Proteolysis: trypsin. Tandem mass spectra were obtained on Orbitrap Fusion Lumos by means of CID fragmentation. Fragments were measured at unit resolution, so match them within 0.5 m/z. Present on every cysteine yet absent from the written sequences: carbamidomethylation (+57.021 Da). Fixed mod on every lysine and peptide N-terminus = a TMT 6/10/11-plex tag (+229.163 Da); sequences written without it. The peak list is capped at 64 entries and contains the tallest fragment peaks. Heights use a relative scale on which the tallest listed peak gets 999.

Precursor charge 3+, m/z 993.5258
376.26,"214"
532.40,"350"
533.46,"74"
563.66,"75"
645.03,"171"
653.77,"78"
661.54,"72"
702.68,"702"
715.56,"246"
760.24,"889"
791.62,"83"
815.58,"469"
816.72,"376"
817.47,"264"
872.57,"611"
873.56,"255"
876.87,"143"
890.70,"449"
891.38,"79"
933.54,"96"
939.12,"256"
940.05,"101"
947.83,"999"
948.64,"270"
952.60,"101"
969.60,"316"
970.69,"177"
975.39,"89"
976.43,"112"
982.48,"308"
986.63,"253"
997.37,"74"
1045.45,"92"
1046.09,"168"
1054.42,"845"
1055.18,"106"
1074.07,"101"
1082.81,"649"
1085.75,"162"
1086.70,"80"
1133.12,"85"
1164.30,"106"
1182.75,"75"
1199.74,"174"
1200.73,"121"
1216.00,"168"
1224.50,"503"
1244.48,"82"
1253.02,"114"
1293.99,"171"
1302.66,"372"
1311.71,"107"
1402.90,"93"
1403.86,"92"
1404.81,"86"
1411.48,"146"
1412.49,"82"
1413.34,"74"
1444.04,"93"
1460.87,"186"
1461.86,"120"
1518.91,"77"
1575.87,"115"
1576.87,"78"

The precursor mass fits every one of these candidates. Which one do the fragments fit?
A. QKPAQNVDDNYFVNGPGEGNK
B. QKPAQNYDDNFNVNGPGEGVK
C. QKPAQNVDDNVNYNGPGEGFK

B, which is QKPAQNYDDNFNVNGPGEGVK. Matching the b and y ions to the spectrum gives 6 for A, 25 for B and 7 for C.

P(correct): 99%
Peak annotations:
- 376.26: y1+
- 532.40: y3+
- 533.46: y3+ 13C
- 563.66: b6++
- 645.03: b7++
- 661.54: y4+
- 702.68: b8++
- 715.56: b2+
- 760.24: b9++
- 815.58: y6+
- 872.57: y7+
- 873.56: y7+ 13C
- 890.70: b11++
- 947.83: b12++
- 969.60: y8-NH3+
- 970.69: y8-NH3+ 13C
- 986.63: y8+
- 997.37: b13++
- 1054.42: b14++
- 1082.81: b15++
- 1085.75: y9+
- 1086.70: y9+ 13C
- 1182.75: y10-NH3+
- 1199.74: y10+
- 1200.73: y10+ 13C
- 1224.50: b18++
- 1253.02: b19++
- 1460.87: y12+
- 1461.86: y12+ 13C
- 1518.91: b9+
- 1575.87: y13+
- 1576.87: y13+ 13C